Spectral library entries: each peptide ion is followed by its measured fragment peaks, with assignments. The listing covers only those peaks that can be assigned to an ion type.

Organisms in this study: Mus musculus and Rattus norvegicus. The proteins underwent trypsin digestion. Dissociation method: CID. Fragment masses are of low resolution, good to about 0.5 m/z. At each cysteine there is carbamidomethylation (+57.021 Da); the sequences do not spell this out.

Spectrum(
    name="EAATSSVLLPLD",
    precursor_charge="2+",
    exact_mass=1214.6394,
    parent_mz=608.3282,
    ions=[(872.54, 999, "b9"), (344.23, 839, "y3"), (854.51, 402, "b9-18"), (457.35, 381, "y4"), (759.42, 319, "b8"), (741.48, 121, "b8-18"), (570.42, 110, "y5"), (646.36, 80, "b7"), (628.33, 59, "b7-18"), (669.51, 46, "y6"), (997.58, 45, "y10-18"), (183.09, 44, "b2-18"), (756.56, 38, "y7"), (571.46, 32, "y5 M+1"), (843.58, 28, "y8")]
)
Conf.: very strong

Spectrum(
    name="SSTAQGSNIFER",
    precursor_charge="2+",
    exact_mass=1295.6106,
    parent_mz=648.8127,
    ions=[(822.49, 999, "y7"), (950.54, 408, "y8"), (451.22, 329, "y3"), (765.36, 329, "y6"), (678.23, 206, "y5"), (475.44, 191, "b5"), (329.18, 151, "b4-18"), (564.31, 151, "y4"), (1021.64, 149, "y9")]
)
Conf.: very strong